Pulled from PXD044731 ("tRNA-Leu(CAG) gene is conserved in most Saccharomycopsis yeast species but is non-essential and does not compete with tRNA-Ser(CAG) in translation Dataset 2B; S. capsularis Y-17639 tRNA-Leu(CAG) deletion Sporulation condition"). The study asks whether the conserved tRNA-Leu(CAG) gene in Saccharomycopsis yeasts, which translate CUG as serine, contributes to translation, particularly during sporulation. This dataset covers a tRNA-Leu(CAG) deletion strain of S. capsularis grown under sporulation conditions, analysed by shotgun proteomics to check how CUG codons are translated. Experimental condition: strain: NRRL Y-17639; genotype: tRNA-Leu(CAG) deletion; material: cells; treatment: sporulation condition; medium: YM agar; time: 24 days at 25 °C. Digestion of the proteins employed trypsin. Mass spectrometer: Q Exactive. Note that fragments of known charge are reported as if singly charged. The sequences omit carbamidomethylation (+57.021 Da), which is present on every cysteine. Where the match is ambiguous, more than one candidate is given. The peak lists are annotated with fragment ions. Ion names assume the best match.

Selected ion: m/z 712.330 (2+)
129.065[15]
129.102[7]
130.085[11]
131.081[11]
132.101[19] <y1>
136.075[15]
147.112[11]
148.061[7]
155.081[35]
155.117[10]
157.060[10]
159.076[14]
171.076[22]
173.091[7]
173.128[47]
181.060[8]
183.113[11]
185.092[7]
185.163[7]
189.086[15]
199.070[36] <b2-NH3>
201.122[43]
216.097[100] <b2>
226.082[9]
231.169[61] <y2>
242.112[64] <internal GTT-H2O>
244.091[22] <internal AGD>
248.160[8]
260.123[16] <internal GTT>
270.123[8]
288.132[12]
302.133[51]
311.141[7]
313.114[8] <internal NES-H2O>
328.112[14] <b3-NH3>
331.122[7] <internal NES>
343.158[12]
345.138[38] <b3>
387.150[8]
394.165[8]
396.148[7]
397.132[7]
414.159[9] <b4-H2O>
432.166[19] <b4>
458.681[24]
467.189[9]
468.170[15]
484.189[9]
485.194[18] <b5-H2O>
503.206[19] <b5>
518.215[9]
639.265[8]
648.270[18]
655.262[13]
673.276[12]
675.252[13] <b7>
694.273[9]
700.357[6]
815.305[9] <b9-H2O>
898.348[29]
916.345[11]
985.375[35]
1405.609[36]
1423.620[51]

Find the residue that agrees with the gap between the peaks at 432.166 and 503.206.
Delta = 71.040; match: alanine (A) (residue mass 71.037).

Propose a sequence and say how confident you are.
TNESAGDGTTSATVL (prob. 99%)

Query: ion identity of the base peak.
m/z 216.097 represents b2, namely the first 2 residues (TN), charge 1+.

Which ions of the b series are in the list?
b2, b3, b4, b5 and b7.

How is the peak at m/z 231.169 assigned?
m/z: 231.169 | Ion: y2 | Description: the last 2 residues (VL), charge 1+

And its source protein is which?
Chaperone ATPase (DASC09_038760, A0AAV5QPB2, Saccharomycopsis crataegensis), residues 102 to 116.